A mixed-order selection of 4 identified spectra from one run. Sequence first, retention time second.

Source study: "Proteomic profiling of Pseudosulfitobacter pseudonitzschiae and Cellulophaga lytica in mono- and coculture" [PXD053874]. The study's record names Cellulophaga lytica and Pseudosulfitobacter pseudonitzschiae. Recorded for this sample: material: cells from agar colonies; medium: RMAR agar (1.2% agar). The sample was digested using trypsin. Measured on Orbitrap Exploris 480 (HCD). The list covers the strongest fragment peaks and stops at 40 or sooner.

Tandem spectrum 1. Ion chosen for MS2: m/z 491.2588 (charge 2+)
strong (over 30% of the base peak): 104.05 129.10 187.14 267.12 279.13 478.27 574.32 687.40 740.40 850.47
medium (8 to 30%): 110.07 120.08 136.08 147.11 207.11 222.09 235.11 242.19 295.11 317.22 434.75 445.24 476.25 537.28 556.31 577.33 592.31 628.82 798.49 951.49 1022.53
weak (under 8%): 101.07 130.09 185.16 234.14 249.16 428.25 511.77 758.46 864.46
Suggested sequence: MYIEQGLK
Confidence: confident
Runners-up: none
Explained peaks:
- immonium Q, 101.07
- immonium M, 104.05
- y1-H2O, 129.10
- y1-NH3, 130.09
- immonium Y, 136.08
- y1, 147.11
- y2-H2O, 242.19
- a2, 267.12
- b2, 295.11
- y3, 317.22
- y4-NH3, 428.25
- y5-H2O, 556.31
- y5, 574.32
- y6, 687.40
- y7, 850.47
Probable co-eluting peptide: TISFASGSKFPSGGK (3+), giving y5 445.24, y6 592.31, y9 864.46, y10 951.49, y11 1022.53
RT (min): 22.5

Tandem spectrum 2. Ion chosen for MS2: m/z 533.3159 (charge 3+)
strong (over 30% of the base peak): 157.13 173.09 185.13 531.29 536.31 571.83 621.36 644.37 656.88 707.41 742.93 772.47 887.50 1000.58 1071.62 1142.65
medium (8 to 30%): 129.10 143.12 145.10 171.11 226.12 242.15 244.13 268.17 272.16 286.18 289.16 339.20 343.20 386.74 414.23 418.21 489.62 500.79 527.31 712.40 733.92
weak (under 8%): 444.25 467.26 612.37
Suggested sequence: LATAVAAIDKILENR
Confidence: confident
Runners-up: none
Explained peaks:
- int. AV-CO, 143.12
- int. AT-CO, 145.10
- a2, 157.13
- int. AV, 171.11
- int. AT, 173.09
- b2, 185.13
- int. AVA, 242.15
- int. DK, 244.13
- b3-H2O, 268.17
- int. TAV, 272.16
- b3, 286.18
- y2, 289.16
- b4-H2O, 339.20
- int. ATAV, 343.20
- y6 2+, 386.74
- y3, 418.21
- y7 2+, 444.25
- y8 2+, 500.79
- b6, 527.31
- y4, 531.29
- y9 2+, 536.31
- y10 2+, 571.83
- y11 2+, 621.36
- y5, 644.37
- y12 2+, 656.88
- y13 2+, 707.41
- y14-H2O 2+, 733.92
- y14 2+, 742.93
- y6, 772.47
- y7, 887.50
- y8, 1000.58
- y9, 1071.62
- y10, 1142.65
RT (min): 40.8

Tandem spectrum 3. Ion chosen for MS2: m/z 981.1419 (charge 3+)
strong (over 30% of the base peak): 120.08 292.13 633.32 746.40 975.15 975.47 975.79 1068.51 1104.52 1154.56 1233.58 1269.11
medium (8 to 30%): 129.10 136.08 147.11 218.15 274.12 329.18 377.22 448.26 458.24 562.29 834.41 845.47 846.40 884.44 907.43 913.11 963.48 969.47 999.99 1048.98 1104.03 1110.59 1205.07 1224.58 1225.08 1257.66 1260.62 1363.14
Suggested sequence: FGSLAGTTAHEMAHSWFQHVLATNEAK
Confidence: confident
Runners-up: none
Explained peaks:
- immonium F, 120.08
- y1-H2O, 129.10
- y1, 147.11
- y2, 218.15
- b3-H2O, 274.12
- b3, 292.13
- y3-H2O, 329.18
- b5-H2O, 458.24
- y5, 562.29
- y6, 633.32
- y7, 746.40
- y14 2+, 834.41
- y8, 845.47
- y25 3+, 913.11
- precursor-H2O 3+, 975.15
- precursor-NH3 3+, 975.47
- y17 2+, 999.99
- b19 2+, 1048.98
- y18 2+, 1068.51
- y19 2+, 1104.03
- y10, 1110.59
- y20 2+, 1154.56
- y21 2+, 1205.07
- y22-H2O 2+, 1224.58
- y22-NH3 2+, 1225.08
- y22 2+, 1233.58
- y11, 1257.66
- y23 2+, 1269.11
RT (min): 35.7

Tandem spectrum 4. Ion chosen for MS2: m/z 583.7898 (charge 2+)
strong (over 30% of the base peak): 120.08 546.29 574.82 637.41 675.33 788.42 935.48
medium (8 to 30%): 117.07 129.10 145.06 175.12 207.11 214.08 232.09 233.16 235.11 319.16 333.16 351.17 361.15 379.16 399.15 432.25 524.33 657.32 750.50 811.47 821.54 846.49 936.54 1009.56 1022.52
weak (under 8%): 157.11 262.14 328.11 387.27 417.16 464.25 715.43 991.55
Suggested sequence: SGSFIENLGDK
Confidence: confident
Runners-up: none
Explained peaks:
- a2, 117.07
- immonium F, 120.08
- y1-H2O, 129.10
- b2, 145.06
- int. SF-CO, 207.11
- b3-H2O, 214.08
- b3, 232.09
- int. SF, 235.11
- y2, 262.14
- y3, 319.16
- a4, 351.17
- b4-H2O, 361.15
- b4, 379.16
- y4, 432.25
- y5, 546.29
- y6-H2O, 657.32
- y6, 675.33
- y7, 788.42
- y8, 935.48
- y9, 1022.52
RT (min): 27.8